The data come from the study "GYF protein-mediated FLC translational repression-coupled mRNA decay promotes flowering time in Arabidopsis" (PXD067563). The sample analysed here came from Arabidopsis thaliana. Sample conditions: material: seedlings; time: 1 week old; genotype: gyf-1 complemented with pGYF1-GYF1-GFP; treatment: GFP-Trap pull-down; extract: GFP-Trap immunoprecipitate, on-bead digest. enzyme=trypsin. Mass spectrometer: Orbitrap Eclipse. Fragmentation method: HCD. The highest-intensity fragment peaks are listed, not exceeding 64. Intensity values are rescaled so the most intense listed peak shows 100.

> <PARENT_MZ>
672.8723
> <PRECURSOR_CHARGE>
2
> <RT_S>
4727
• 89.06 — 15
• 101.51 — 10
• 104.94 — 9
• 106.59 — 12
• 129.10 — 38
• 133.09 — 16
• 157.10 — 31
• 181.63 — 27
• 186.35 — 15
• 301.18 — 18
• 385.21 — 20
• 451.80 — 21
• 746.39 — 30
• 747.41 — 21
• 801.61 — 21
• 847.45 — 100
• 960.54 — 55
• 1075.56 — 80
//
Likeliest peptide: GVLDLTEEILSR, fairly confident
Modified residues: none
Error: +0.3 ppm
Matched intensity: 60%
Assignments: 129.10 [a2]; 157.10 [b2]; 385.21 [b4]; 847.45 [y7]; 960.54 [y8]; 1075.56 [y9]